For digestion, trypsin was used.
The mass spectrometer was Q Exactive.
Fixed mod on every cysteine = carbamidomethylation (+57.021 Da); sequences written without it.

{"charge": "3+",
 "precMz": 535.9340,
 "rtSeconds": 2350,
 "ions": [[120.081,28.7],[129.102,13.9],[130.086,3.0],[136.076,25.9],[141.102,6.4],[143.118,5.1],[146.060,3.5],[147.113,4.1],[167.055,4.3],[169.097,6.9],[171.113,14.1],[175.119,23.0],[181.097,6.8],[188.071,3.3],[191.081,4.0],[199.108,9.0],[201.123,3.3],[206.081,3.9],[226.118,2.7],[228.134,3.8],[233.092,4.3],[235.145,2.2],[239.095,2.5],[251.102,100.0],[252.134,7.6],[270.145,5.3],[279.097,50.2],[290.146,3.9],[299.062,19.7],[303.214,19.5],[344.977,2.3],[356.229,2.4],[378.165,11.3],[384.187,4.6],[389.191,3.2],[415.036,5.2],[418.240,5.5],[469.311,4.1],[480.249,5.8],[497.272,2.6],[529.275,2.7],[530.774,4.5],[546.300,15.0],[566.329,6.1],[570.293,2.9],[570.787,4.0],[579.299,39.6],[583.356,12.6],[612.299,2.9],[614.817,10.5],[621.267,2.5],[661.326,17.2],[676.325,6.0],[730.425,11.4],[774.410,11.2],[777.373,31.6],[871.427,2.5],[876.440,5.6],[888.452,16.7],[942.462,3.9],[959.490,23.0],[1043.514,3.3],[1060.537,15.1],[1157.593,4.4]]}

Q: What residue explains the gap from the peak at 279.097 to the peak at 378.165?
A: The gap equals 99.068 and corresponds to valine (V), which has a residue mass of 99.068.

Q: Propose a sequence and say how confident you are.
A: DYVAPTANLDQKDR
Probability: 0.99
Not ruled out: nothing close

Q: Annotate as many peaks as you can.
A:
a2	251.102
b2	279.097
y10++	579.299
immonium Y	136.076
y8	959.490
y1	175.119
y5	661.326
y7	888.452
y9	1060.537
y4	546.300
int VA	171.113
b3	378.165
y6	774.410
y11++	614.817
int PT	199.108
int APT-H2O	252.134
int AP	169.097
int PT-H2O	181.097
int AP-CO	141.102
y8++	480.249
y3	418.240
int APT	270.145
int VA-CO	143.118
int PTAN	384.187
y9++	530.774
y10	1157.593
y10-NH3++	570.787
y8-NH3	942.462
y2	290.146
int NL	228.134
y9-NH3	1043.514
int PTANLD	612.299
y10-H2O++	570.293
y4-NH3	529.275
int PTANL	497.272
y7-NH3	871.427
Likely also present: KGVAINFVTEEDKR, 3+, precursor 535.96. Ions: y2 303.214, b4 356.229, b5 469.311, b6 583.356, y5 676.325, b7 730.425, y6 777.373, y7 876.440